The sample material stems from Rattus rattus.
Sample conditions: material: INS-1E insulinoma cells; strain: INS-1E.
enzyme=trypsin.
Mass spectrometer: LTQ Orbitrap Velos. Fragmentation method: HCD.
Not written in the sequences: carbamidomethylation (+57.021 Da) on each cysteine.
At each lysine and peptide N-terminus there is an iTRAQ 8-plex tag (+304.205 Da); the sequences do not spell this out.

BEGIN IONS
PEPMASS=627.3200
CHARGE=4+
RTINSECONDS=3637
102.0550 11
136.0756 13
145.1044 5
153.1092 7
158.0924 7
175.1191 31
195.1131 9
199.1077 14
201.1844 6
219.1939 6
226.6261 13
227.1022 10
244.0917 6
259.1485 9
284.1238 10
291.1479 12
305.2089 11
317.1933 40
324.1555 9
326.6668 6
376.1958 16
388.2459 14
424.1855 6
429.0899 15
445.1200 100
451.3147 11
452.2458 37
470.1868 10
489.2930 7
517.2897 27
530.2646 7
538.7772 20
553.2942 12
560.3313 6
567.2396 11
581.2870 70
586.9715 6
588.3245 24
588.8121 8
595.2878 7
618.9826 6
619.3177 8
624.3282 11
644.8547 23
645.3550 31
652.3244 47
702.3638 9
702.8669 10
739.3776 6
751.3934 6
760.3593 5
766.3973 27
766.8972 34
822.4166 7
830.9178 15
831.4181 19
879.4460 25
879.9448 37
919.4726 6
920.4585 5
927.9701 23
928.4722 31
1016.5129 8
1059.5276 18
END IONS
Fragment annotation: y1 at 175.1191, y3 at 317.1933, y5 at 595.2878, y6++ at 376.1958, y9++ at 538.7772, y11++ at 644.8547, y12++ at 702.3638, y14++ at 766.3973, y15++ at 830.9178, y16++ at 879.4460, y17++ at 927.9701, y17+++ at 618.9826, b1 at 452.2458, b2 at 581.2870, b3 at 652.3244, y1-NH3 at 158.0924, y9-NH3 at 1059.5276, y9-NH3++ at 530.2646, b2-CH4SO at 517.2897, b3-CH4SO at 588.3245, a2 at 553.2942, a3 at 624.3282, int(PP) at 195.1131, int(PE-CO) at 199.1077, int(PE) at 227.1022, int(GAD) at 244.0917, int(PEG) at 284.1238, int(PPE) at 324.1555, int(PEGAD) at 470.1868, int(PPEGAD) at 567.2396, int(PLDRYD) at 760.3593, Imm-E at 102.0550, Imm-Y at 136.0756, tag ion at 305.2089, y17+++ isotope at 619.3177, y11++ isotope at 645.3550, y12++ isotope at 702.8669, y14++ isotope at 766.8972, y15++ isotope at 831.4181, y16++ isotope at 879.9448, y17++ isotope at 928.4722
Peptide call: M[Oxidation]EAPPEGADLVPLDRYDAAR
Probability correct: 0.99
Formula: C101[13C]7H172N29[15N]O36S
Calculated monoisotopic mass: 2505.2476 Da
Precursor error: +1.3 ppm
Matched intensity: 74%
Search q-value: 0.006
Neutral mass: 2505.251 Da
Residues whose order the peaks leave open: G7-A8, L10-V11, P12-D14, Y16-D17